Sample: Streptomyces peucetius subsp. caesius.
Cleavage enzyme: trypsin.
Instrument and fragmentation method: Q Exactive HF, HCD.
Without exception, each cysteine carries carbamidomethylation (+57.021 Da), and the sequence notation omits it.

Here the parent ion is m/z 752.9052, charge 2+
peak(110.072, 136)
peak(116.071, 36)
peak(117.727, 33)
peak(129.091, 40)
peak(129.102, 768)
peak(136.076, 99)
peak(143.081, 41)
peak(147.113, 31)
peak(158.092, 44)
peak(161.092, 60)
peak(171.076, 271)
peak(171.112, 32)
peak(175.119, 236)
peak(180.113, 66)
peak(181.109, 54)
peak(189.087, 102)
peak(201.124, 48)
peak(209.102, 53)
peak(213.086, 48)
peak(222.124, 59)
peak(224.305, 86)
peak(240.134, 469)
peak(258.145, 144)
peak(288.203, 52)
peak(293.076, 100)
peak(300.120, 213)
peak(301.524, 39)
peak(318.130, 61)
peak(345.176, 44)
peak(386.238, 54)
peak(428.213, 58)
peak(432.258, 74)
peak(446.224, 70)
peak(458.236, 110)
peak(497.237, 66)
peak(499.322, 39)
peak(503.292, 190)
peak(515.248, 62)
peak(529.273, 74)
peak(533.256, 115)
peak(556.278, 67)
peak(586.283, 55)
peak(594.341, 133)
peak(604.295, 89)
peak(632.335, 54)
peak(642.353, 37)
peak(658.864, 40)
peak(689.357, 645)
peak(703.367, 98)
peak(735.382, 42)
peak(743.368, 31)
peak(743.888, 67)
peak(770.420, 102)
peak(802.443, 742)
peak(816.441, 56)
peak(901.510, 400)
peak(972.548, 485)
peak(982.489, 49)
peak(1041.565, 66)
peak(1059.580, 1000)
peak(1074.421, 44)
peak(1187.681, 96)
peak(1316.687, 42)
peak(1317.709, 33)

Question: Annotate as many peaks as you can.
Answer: 158.092 [y1-NH3+] | 161.092 [a2+] | 171.076 [b2-H2O+] | 171.112 [AV internal] | 175.119 [y1+] | 189.087 [b2+] | 201.124 [SL internal] | 240.134 [EK-H2O internal] | 258.145 [EK internal] | 288.203 [y2+] | 300.120 [b3-H2O+] | 318.130 [b3+] | 345.176 [EKS internal] | 386.238 [KSAV internal] | 428.213 [b4-H2O+] | 432.258 [y4+] | 446.224 [b4+] | 503.292 [y5+] | 515.248 [b5-H2O+] | 533.256 [b5+] | 586.283 [b6-H2O+] | 594.341 [y12++] | 604.295 [b6+] | 632.335 [y6+] | 658.864 [y13++] | 689.357 [y7+] | 703.367 [b7+] | 802.443 [y8+] | 816.441 [b8+] | 901.510 [y9+] | 972.548 [y10+] | 1041.565 [y11-H2O+] | 1059.580 [y11+] | 1187.681 [y12+]

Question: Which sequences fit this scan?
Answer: {"STEKSAVIGEAGSLR": "very high, 99%"}

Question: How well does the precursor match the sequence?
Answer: The error is +4.4 ppm relative to the theoretical m/z of 752.9019.